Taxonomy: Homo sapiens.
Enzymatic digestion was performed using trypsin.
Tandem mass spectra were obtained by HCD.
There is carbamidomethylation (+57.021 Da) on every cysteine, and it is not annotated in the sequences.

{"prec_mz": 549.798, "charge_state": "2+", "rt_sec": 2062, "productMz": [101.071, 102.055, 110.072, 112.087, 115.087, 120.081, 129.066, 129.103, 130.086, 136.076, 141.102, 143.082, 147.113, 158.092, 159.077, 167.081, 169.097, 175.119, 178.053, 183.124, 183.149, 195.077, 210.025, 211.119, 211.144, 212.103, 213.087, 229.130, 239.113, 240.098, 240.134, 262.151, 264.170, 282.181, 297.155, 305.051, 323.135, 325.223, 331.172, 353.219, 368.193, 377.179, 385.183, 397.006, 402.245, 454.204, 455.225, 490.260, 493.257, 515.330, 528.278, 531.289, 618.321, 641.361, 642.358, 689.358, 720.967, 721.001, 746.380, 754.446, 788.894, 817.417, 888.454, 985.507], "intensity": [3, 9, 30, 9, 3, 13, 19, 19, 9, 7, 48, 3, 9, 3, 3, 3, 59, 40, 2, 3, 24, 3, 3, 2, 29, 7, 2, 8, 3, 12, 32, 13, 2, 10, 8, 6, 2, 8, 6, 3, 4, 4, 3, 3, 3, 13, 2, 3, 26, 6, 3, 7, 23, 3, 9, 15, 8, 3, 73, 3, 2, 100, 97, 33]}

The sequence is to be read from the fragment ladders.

The precursor's neutral mass is 1097.581 Da, given m/z 549.798 and charge 2+.

y ladder from the C-terminus, baseline water + proton = 19.018:
y1 175.119: +156.101 = R
y(n) 531.289: +356.170 = residues not identified by this step
y(n) 618.321: +87.032 = S
y(n) 689.358: +71.037 = A
y(n) 746.380: +57.022 = G
y(n) 817.417: +71.037 = A
y(n) 888.454: +71.037 = A
y(n) 985.507: +97.053 = P
Subtract the last y ion from the whole peptide (MH+): 113.08 = L/I

Take a proton (1.007) as the start and read the b series from the N-terminus:
b2 211.144: +210.137 = perhaps L/I + P (order unknown)
b3 282.181: +71.037 = A
b4 353.219: +71.038 = A

Together the steps give LPAAGAS(356.170 Da)R, with each open stretch written as its mass. I and L are not distinguished.

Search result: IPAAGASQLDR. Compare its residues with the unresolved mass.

356.170: QLD, 356.170 by calculation
The peptide's calculated mass is 1097.583 Da.

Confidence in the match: 99%
Matched peaks: 101.071: immonium Q | 112.087: immonium R-NH3 | 115.087: int(AA-CO) | 129.066: int(AG) | 141.102: int(PA-CO) | 143.082: int(AA) | 158.092: y1-NH3 | 159.077: int(AS) | 169.097: int(PA) | 175.119: y1 | 183.149: a2 | 211.144: b2 | 240.134: int(PAA) | 264.170: b3-H2O | 282.181: b3 | 297.155: int(PAAG) | 325.223: a4 | 353.219: b4 | 368.193: int(PAAGA) | 455.225: int(PAAGAS) | 493.257: y10++ | 531.289: y4 | 618.321: y5 | 689.358: y6 | 746.380: y7 | 817.417: y8 | 888.454: y9 | 985.507: y10